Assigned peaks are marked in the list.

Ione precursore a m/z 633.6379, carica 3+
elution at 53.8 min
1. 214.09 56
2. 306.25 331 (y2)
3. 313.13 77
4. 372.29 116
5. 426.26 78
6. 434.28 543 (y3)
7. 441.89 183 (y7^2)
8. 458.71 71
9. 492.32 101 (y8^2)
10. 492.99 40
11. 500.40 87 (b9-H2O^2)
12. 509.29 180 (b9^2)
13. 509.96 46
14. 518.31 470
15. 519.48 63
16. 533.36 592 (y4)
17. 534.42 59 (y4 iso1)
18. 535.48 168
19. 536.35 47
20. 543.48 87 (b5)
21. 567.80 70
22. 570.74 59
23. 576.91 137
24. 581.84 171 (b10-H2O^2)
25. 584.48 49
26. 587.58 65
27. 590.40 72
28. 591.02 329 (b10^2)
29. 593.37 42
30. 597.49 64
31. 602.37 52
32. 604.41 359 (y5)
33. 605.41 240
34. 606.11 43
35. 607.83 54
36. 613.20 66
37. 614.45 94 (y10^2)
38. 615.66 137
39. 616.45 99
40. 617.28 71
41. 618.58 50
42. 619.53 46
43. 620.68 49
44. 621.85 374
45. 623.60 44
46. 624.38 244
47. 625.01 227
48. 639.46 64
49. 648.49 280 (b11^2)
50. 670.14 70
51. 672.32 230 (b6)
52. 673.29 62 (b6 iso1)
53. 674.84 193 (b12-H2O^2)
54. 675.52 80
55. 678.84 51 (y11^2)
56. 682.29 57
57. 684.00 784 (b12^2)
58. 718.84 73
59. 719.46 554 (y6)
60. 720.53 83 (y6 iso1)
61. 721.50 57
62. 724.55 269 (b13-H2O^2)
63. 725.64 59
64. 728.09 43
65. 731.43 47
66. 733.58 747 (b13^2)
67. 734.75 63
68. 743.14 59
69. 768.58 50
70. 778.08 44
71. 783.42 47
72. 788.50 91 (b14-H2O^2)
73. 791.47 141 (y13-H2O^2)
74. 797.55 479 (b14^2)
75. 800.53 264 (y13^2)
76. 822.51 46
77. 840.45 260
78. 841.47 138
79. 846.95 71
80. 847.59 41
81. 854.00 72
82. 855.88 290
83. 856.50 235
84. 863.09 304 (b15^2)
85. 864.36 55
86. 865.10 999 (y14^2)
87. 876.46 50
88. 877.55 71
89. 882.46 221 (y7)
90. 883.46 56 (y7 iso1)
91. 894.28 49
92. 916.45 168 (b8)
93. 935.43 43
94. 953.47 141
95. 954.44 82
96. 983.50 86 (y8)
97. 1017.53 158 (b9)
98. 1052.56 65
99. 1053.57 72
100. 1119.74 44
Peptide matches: {"GIEDKEPFTYDAVQMR": "99%"}
Molecular formula: C83H127N21O28S
Backbone bonds with an ion: 12 of 15
Neutral mass: 1897.892 Da
Order not shown by the fragments: G1-I2, D4-K5, P7-F8

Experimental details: Species of origin: Magallana gigas. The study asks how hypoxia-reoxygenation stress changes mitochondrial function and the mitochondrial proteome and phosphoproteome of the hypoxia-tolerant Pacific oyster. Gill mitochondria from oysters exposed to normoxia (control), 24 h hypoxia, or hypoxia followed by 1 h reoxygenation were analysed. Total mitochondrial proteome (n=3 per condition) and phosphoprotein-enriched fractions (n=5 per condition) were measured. Conditions of this sample: material: gill mitochondria. The peptides result from digestion with trypsin. Fragmentation was done with CID. Low-resolution MS/MS; allow 0.5 m/z on fragment masses.